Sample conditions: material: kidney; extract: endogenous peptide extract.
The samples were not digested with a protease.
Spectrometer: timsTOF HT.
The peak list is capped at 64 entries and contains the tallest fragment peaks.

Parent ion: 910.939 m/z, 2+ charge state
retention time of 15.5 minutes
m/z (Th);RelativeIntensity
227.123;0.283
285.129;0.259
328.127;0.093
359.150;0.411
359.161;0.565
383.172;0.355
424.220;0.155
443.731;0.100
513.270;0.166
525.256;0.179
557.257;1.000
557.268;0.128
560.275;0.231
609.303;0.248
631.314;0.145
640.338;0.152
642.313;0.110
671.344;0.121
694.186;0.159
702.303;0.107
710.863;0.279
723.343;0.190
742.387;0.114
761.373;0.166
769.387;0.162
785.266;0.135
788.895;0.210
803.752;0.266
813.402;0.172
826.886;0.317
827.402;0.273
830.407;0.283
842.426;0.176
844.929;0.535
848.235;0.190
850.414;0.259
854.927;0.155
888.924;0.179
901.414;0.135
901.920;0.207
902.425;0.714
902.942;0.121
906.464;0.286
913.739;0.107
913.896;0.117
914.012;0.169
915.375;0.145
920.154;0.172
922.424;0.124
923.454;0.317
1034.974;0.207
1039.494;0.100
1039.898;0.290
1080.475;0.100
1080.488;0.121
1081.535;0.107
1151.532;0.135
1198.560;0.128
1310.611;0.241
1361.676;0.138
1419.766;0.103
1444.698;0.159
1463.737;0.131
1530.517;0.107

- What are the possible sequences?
  APDKTEVTGDHIPTPQD
Certainty: confident

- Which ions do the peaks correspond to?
  y3 = 359.161, int PTPQ = 424.220, b5 = 513.270, y5 = 557.257, b6 = 642.313, b14-NH3^2 = 723.343, y14^2 = 769.387, y15^2 = 826.886, b8 = 842.426, precursor-H2O^2 = 901.920, precursor-NH3^2 = 902.425, y8 = 922.424, y10 = 1080.488, b11 = 1151.532, b13 = 1361.676, b14-H2O = 1444.698

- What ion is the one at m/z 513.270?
  The signal at m/z 513.270 corresponds to b5, namely the first 5 residues (APDKT), charge 1+.

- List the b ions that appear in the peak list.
  b5, b6, b8, b11 and b13.

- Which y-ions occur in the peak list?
  y3, y5, y8, y10, y14 and y15.

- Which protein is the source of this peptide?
  cAMP-regulated phosphoprotein 19 (Arpp19, P56212), residues 81 to 97.